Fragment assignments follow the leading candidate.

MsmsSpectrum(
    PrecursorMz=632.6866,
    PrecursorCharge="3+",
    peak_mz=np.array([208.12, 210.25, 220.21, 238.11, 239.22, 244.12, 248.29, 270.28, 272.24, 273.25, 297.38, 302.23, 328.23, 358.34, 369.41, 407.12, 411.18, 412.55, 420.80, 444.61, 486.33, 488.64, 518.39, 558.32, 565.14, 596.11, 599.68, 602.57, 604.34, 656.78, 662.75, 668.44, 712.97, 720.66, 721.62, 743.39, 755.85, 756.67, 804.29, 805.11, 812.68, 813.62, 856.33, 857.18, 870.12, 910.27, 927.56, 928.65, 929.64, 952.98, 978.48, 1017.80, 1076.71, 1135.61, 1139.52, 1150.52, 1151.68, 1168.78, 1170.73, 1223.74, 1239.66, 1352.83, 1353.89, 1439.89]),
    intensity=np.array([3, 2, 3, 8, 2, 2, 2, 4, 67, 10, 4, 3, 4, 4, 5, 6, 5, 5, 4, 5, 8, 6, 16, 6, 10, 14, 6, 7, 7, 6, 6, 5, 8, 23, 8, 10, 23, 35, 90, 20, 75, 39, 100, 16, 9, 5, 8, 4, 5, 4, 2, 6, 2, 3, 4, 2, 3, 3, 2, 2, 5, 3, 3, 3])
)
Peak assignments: {"y2 +PR": 272.24, "y12": 1439.89, "y12^2": 720.66, "y14^2 +LA": 812.68, "y15^2 +S": 856.33, "b11": 1139.52, "b13 +TL": 1353.89, "y15-18^3": 565.14, "b12-17": 1223.74, "b13-18^2": 668.44, "y13^2 or b14^2": 755.85}
Top hit: GQSLAQLALAWTLRDPR
Match confidence: confident, 99%
Modifications: none; Monoisotopic mass: 1895.0377 Da; Mass error: +0.1 ppm; Explained intensity: 41%; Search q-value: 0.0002; Order not fixed by the main ion series: G1-Q2, L4-A5, Q6-W11, T12-L13, R14-D15, P16-R17

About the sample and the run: Proteolysis: trypsin. Instrument of acquisition: LTQ Orbitrap Velos. Fragment tolerance: 0.5 m/z.